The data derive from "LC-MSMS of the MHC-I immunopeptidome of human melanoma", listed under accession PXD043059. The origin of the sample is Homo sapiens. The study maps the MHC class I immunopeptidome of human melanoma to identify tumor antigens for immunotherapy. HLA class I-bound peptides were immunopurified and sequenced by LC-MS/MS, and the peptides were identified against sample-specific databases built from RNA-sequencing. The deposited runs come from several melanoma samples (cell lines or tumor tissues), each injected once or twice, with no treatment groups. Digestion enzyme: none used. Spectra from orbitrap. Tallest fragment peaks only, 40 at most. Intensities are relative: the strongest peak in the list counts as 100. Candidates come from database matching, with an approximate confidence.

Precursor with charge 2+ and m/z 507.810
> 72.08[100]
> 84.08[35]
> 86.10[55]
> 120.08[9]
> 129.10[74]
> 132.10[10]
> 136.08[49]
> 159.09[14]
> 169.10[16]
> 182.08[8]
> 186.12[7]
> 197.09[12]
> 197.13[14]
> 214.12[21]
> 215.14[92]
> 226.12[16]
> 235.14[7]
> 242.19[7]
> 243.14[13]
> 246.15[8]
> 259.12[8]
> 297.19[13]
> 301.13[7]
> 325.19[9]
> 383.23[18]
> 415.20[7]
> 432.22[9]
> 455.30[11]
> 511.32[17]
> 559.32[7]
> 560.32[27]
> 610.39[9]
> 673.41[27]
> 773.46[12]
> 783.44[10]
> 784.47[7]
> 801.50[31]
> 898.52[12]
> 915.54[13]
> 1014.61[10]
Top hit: VNKLKWNL (near certain)
Calculated monoisotopic mass: 1013.6022 Da; Share of listed intensity explained: 41%; Bond coverage: 7 of 7; Protein's organism: Homo sapiens; Observed mass: 1013.605 Da; Order not fixed by the main ion series: none
Assignments:
ion	m/z
Imm-K-NH3	84.08
Imm-L/I	86.10
y1	132.10
Imm-W	159.09
a2	186.12
b2-NH3	197.09
b2	214.12
int KL	242.19
y2	246.15
int WN	301.13
b3-NH3	325.19
y3-NH3	415.20
y3	432.22
b4	455.30
y4	560.32
y5	673.41
y6-NH3	784.47
y6	801.50
y7-NH3	898.52
y7	915.54
p	1014.61